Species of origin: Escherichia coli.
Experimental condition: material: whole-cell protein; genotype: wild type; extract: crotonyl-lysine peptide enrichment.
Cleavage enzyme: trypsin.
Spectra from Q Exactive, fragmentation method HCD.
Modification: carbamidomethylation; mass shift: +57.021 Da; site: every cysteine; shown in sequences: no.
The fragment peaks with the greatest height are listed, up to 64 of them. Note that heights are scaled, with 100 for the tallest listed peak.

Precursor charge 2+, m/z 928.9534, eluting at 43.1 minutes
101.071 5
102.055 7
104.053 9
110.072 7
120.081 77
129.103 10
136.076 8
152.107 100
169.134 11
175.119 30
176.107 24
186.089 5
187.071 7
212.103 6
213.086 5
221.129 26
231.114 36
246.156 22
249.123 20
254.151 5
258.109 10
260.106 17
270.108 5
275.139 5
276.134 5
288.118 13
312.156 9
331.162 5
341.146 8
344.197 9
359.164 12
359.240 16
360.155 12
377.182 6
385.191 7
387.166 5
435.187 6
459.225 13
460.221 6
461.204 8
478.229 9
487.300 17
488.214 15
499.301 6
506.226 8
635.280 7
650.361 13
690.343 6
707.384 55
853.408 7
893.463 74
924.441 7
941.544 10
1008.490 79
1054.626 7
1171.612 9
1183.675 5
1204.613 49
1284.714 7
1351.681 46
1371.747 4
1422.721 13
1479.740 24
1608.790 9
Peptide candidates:
#1 FTEGAFK(cr)DWGYQLAR | 99%
Molecular formula: C88H121N21O24
Calculated monoisotopic mass: 1855.8893 Da
Precursor mass error: +1.6 ppm
Bond coverage: 13 of 14
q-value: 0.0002
Protein match: Isocitrate dehydrogenase [NADP] (icd, P08200)
Protein positions: 236-250
Species: Escherichia coli
Observed mass: 1855.892 Da
Order not shown by the fragments: F1-T2
Fragment annotation: 101.07: imm. Q, 102.06: imm. E, 120.08: imm. F, 136.08: imm. Y, 175.12: y1, 187.07: internal EG, 221.13: a2, 231.11: b2-H2O, 246.16: y2, 249.12: b2, 258.11: internal EGA, 270.11: internal TEG-H2O, 276.13: internal GAF, 288.12: internal TEG, 312.16: internal K(cr)D, 344.20: internal FK(cr), 359.24: y3, 360.16: b3-H2O, 435.19: b4, 459.23: internal FK(cr)D, 478.23: a5, 487.30: y4, 488.21: b5-H2O, 506.23: b5, 635.28: b6-H2O, 650.36: y5, 707.38: y6, 893.46: y7, 1008.49: y8, 1204.61: y9, 1351.68: y10, 1422.72: y11, 1479.74: y12, 1608.79: y13